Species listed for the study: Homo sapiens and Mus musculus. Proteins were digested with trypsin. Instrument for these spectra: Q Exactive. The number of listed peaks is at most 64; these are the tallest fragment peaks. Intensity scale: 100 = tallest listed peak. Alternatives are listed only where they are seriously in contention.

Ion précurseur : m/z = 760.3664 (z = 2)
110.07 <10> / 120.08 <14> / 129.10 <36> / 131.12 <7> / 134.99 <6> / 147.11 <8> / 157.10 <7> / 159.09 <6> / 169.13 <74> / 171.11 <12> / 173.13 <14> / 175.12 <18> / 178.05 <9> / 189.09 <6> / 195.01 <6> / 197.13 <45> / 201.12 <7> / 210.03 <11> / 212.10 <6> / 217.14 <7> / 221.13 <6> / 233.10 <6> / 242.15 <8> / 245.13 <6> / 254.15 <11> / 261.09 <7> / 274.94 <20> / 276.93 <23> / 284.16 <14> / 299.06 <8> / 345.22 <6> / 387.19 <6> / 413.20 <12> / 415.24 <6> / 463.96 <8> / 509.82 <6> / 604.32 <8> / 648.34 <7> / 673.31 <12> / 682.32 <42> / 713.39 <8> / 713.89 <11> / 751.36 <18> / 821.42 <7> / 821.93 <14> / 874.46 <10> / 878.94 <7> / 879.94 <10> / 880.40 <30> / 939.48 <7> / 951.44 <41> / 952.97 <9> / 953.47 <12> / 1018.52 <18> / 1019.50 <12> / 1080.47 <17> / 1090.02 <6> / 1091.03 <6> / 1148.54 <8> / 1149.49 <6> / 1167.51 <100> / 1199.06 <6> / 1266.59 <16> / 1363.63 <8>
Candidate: GVPVSEAECTAMGLR 99%
Precursor mass error: +0.8 ppm | Precursor neutral mass: 1518.718 Da | Stretches of unproven order: G1-V2, T10-M12, G13-L14
Matched peaks:
175.12: y1
345.22: y3
648.34: y6
751.36: y7
880.40: y8
951.44: y9
1080.47: y10
1167.51: y11
1266.59: y12
1363.63: y13
682.32: y13++
157.10: b2
254.15: b3
1149.49: y11-H2O
673.31: y13-H2O++
129.10: a2
169.13: internal-VP-CO
171.11: internal-GL
197.13: internal-VP
284.16: internal-PVS
387.19: internal-VSEA
413.20: internal-PVSE